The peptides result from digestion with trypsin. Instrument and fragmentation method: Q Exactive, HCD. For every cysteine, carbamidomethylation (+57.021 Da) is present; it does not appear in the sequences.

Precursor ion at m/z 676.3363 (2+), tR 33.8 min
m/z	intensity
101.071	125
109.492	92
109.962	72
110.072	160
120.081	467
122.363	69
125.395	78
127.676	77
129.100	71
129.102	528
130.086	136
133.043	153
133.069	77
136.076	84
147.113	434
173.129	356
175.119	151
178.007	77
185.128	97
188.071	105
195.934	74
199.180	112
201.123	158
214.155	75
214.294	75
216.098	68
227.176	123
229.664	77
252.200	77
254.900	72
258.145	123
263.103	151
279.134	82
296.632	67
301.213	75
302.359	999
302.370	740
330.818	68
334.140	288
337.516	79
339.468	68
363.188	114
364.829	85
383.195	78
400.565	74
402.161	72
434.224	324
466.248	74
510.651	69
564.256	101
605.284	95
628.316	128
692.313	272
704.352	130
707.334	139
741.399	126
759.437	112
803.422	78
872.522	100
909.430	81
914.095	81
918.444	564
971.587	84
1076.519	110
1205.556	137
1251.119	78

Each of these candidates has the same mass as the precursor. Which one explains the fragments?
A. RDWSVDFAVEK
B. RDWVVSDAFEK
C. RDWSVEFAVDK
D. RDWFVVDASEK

It is D, RDWFVVDASEK. b and y ions matched in the spectrum: 3 for A, 3 for B, 2 for C and 9 for D.

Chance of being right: 0.99
Interpreted peaks: 918.444 [b_7], 129.102 [y_1-H2O], 120.081 [imm. F], 147.113 [y_1], 434.224 [y_4], 1205.556 [b_10], 130.086 [y_1-NH3], 704.352 [b_5], 258.145 [y_2-H2O], 363.188 [y_3], 1076.519 [b_9], 605.284 [b_4], 803.422 [b_6]